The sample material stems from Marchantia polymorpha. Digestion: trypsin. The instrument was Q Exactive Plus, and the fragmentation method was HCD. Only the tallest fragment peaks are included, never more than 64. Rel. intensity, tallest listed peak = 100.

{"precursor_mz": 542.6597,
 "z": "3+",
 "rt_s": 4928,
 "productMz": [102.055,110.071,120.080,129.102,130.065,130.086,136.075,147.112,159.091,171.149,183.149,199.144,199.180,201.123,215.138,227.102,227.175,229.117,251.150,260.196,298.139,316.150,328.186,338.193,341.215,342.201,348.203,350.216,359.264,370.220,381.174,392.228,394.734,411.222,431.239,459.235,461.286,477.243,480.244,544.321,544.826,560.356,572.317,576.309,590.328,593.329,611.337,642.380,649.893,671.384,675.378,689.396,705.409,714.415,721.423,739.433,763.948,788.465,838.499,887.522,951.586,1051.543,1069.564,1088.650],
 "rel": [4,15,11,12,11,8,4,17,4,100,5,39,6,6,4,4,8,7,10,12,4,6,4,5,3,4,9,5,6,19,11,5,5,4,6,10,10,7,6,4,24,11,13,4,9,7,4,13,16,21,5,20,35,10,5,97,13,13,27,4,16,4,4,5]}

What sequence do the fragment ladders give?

A neutral mass of 1624.957 Da follows from the precursor at m/z 542.6597 with charge 3+.

Starting from water plus a proton (19.018), the y series reads from the C-terminus:
y1 147.112: +128.094 = K
y2 260.196: +113.084 = L/I
y3 359.264: +99.068 = V
y? 642.380: +283.116 = possibly P + W
y? 739.433: +97.053 = P
y? 838.499: +99.066 = V
y? 951.586: +113.087 = L/I
y? 1088.650: +137.064 = H
Taking the last y ion from MH+ leaves 537.31 = a gap (residues unknown)

b series, reading in from the N-terminus, initial value a proton (1.007):
b2 199.144: +198.137 = a mass that would fit V + V
b3 328.186: +129.042 = E
b? 675.378: +347.192 = a gap (residues unknown)
b? 788.465: +113.087 = L/I

Between the cleavages of b 328.186 and y 1088.650, by the precursor mass: 210.14 = possibly L/I + P

The steps fix {198.137}E{210.14}HLVP{283.116}VLK, where a mass stands for residues that they leave open. Leu and Ile weigh the same, so both are written L.

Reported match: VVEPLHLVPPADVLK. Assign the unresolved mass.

VV accounts for the 198.137 gap (calc. 198.137).
PL accounts for the 210.14 gap (calc. 210.137).
PAD accounts for the 283.116 gap (calc. 283.117).
Peptide mass: 1624.955 Da (calculated).

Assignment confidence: firm, 99%
Fragment annotation:
102.055  E immonium
110.071  H immonium
129.102  y1-H2O
130.086  y1-NH3
147.112  y1
171.149  a2
199.144  b2
201.123  VE-CO internal
227.102  EP internal
229.117  VE internal
251.150  LH internal
260.196  y2
328.186  b3
338.193  b6^2+
348.203  PLH internal
350.216  HLV internal
359.264  y3
370.220  y7^2+
381.174  PPAD internal
394.734  b7^2+
461.286  PLHL internal
477.243  EPLH internal
480.244  PPADV internal
544.826  y10^2+
560.356  PLHLV internal
593.329  PPADVL internal
642.380  y6
649.893  y12^2+
675.378  b6
705.409  y13-H2O^2+
714.415  y13^2+
721.423  y7-H2O
739.433  y7
763.948  y14^2+
788.465  b7
838.499  y8
951.586  y9
1088.650  y10